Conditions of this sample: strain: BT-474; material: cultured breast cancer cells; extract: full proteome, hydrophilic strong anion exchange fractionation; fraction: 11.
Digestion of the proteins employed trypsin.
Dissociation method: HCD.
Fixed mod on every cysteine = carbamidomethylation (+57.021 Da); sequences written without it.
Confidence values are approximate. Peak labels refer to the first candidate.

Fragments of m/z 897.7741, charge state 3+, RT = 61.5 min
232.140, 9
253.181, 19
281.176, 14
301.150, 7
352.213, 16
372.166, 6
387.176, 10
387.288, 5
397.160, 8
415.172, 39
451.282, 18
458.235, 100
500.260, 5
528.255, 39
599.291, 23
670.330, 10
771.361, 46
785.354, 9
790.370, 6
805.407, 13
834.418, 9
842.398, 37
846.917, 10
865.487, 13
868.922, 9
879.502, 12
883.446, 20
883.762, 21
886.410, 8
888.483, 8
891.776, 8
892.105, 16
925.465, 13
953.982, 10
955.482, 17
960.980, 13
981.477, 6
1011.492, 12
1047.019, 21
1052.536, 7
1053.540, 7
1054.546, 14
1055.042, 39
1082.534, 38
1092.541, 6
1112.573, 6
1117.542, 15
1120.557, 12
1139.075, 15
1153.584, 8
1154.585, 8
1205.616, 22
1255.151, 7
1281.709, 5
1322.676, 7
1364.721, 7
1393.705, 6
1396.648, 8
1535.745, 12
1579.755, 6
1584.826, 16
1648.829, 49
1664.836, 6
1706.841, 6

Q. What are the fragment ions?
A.
458.24: y4
771.36: y7
415.17: b3
528.26: b4
1082.53: y22²⁺
842.40: y8
599.29: b5
1047.02: y21²⁺
955.48: y9
892.11: parent-NH3³⁺
1139.08: y23²⁺
1117.54: b22²⁺
960.98: b19²⁺
925.47: b18²⁺
805.41: y24³⁺
1011.49: y20²⁺
953.98: y19²⁺
387.18: a3
670.33: b6
846.92: y17²⁺
868.92: b17²⁺
785.35: b7
834.42: y25³⁺
891.78: parent-H2O³⁺
397.16: b3-H2O
886.41: b8
1112.57: b10
790.37: y16²⁺
981.48: b9-H2O
1579.76: y16
1092.54: y10
500.26: a4

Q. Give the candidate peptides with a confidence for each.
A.
1. [Carbamyl]-FSHLAADTIINGGATSHLAPTDPADR (99%)